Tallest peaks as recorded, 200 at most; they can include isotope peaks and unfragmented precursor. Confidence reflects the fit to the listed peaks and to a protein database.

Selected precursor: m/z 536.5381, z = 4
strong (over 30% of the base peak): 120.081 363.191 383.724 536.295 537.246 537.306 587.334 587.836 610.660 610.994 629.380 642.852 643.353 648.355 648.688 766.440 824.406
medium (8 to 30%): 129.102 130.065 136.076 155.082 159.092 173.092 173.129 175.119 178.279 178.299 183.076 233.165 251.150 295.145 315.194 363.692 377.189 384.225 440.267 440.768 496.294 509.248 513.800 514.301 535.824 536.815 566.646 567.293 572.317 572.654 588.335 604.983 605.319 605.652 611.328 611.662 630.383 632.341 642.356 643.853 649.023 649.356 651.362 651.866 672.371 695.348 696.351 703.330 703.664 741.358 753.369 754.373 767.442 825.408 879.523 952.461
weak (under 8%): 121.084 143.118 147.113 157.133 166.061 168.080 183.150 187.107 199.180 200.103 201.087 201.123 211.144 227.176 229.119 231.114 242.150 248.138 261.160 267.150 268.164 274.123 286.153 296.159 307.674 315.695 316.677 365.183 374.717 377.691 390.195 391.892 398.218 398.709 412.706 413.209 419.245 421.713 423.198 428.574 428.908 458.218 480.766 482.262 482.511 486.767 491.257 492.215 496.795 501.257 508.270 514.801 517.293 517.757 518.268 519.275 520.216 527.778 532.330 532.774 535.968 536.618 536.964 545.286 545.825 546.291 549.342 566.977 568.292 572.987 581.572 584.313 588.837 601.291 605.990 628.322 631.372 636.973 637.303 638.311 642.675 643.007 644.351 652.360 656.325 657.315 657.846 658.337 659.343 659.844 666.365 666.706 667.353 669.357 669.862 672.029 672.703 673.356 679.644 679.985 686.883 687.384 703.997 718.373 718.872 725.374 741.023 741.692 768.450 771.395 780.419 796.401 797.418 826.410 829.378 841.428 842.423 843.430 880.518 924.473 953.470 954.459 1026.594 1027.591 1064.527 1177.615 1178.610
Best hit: EALDRWAQFFIHPLMIR (99%)
Modified residues: none
Monoisotopic mass: 2142.1197 Da
Precursor error: +1.7 ppm
Share of listed intensity explained: 58%
Bond coverage: 14 of 16
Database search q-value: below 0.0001
Protein match: Nardilysin (Nrdc, Q8BHG1)
Location: 296-312
Organism: Mus musculus
Precursor neutral mass: 2142.123 Da
Stretches of unproven order: R5-W6, M15-I16
Peak annotations: 120.081 imm. F; 121.084 imm. F isotope; 159.092 imm. W; 173.092 a2; 175.119 y1; 183.076 b2-18; 183.150 internal PL-28; 200.103 internal AQ; 201.087 b2; 201.123 internal LD-28; 211.144 internal PL; 229.119 internal LD; 233.165 internal FI-28; 251.150 internal IH; 261.160 internal FI; 267.150 internal FF-28; 295.145 internal FF; 296.159 b3-18; 315.194 y5^2; 315.695 y5^2 isotope; 377.189 b6-18^2; 377.691 b6-18^2 isotope; 383.724 y6^2; 384.225 y6^2 isotope; 391.892 y9^3; 398.218 internal FIH; 412.706 b7-18^2; 413.209 b7-18^2 isotope; 419.245 y3; 421.713 b7^2; 440.267 y7^2; 440.768 y7^2 isotope; 458.218 internal DRW; 513.800 y8^2; 514.301 y8^2 isotope; 514.801 y8^2 2nd isotope; 532.330 y4; 545.286 internal FFIH; 546.291 internal FFIH isotope; 567.293 b5-18; 568.292 b5-18 isotope; 572.317 y13^3; 572.654 y13^3 isotope; 572.987 y13^3 2nd isotope; 587.334 y9^2; 587.836 y9^2 isotope; 588.335 y9^2 2nd isotope; 588.837 y9^2 3rd isotope; 610.660 y14^3; 610.994 y14^3 isotope; 611.328 y14^3 2nd isotope; 611.662 y14^3 3rd isotope; 629.380 y5; 630.383 y5 isotope; 642.852 y10-17^2; 643.353 y10-17^2 isotope; 643.853 y10-17^2 2nd isotope; 644.351 y10-17^2 3rd isotope; 648.355 y15^3; 648.688 y15^3 isotope; 649.023 y15^3 2nd isotope; 649.356 y15^3 3rd isotope; 651.362 y10^2; 651.866 y10^2 isotope; 672.029 y16^3; 686.883 y11^2; 687.384 y11^2 isotope; 753.369 b6-18; 754.373 b6-18 isotope; 766.440 y6; 767.442 y6 isotope; 768.450 y6 2nd isotope; 824.406 b7-18; 825.408 b7-18 isotope; 826.410 b7-18 2nd isotope; 879.523 y7; 952.461 b8-18; 953.470 b8-18 isotope; 1026.594 y8; 1027.591 y8 isotope

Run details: Organism(s): Mus musculus. Protein digestion was performed with trypsin. For these measurements the instrument was LTQ Orbitrap Elite and fragmentation was done by HCD.